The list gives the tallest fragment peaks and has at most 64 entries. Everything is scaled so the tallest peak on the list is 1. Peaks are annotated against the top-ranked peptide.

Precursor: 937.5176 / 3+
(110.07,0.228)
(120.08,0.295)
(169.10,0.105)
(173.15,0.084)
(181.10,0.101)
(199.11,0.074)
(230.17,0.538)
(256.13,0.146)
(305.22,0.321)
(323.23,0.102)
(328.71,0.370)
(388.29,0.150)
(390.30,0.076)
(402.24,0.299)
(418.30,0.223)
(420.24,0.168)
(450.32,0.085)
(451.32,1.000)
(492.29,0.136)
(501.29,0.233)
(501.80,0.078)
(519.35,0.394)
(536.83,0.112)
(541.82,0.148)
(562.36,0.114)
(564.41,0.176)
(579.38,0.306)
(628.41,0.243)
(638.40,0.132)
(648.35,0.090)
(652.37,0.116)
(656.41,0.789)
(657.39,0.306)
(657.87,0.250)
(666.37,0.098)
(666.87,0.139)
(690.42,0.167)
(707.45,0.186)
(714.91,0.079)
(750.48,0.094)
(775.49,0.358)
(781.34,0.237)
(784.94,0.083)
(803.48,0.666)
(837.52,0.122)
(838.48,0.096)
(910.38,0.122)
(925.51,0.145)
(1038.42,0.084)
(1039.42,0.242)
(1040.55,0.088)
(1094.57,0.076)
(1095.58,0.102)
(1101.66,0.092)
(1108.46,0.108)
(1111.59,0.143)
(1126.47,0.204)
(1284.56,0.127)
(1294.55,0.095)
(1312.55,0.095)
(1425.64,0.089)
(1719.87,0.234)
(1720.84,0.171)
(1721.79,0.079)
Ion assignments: imm. H = 110.07; imm. F = 120.08; PA internal = 169.10; PT-H2O internal = 181.10; PT internal = 199.11; SPA internal = 256.13; whole tag = 305.22; b3++ = 328.71; a1 = 390.30; b4++ = 402.24; b1 = 418.30; y1 = 451.32; b6-H2O++ = 492.29; b6++ = 501.29; b2 = 519.35; b7-H2O++ = 541.82; y2-NH3 = 562.36; y2 = 579.38; a3 = 628.41; b3-H2O = 638.40; b3 = 656.41; b10++ = 666.37; b10++ M+1 = 666.87; y3-NH3 = 690.42; y3 = 707.45; b11++ = 714.91; a4 = 775.49; b13-H2O++ = 784.94; b4 = 803.48; y4 = 838.48; y5 = 925.51; y6 = 1040.55; y7-NH3 = 1094.57; y7-NH3 M+1 = 1095.58; y7 = 1111.59
Likeliest peptide: [+304.2071]-LTHFPTVSGSPASLADSMQQK[+304.2071], probability 90%
Modified residues: a TMTpro tag on the N-terminus and a TMTpro tag on K21 | Calculated monoisotopic mass: 2809.4930 Da | Error: +13.5 ppm | Backbone bonds with an ion: 14 of 20 | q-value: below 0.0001 | Observed mass: 2809.531 Da | Order not shown by the fragments: P5-T6, V7-S10, A12-L14

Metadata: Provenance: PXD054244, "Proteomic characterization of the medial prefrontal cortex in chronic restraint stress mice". In terms of species, the sample is from Mus musculus. Recorded for this sample: material: medial prefrontal cortex. Cleaved with trypsin. The measurements were made on Orbitrap Fusion Lumos.